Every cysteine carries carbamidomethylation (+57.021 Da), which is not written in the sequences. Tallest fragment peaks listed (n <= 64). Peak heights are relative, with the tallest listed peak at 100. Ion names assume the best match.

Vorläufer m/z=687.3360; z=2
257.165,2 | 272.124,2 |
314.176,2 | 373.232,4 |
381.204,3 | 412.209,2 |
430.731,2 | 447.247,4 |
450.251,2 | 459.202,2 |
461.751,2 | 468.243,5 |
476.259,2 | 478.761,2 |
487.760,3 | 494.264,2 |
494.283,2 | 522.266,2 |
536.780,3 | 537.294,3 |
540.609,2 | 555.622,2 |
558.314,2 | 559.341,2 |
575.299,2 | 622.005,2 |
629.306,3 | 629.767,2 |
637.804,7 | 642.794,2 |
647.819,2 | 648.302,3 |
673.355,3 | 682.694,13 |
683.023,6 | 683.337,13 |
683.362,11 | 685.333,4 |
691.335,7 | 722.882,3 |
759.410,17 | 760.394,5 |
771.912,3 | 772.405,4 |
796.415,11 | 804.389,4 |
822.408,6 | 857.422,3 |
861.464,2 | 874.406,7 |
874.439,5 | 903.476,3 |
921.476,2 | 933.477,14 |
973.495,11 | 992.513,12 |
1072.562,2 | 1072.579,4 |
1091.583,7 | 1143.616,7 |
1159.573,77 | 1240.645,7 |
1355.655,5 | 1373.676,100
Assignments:
1373.676  precursor
1159.573  y11
933.477  y9
683.337  y7
796.415  y8
691.335  b6
637.804  y12^2
Match: VDPEHLTFSSGGK
Reliability: 65%
Lower-ranked matches: -
Precursor neutral mass: 1372.657 Da

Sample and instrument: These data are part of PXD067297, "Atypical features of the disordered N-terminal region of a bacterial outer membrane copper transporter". The sample derives from Caulobacter vibrioides NA1000. Proteolysis: trypsin. Acquisition instrument: timsTOF Pro.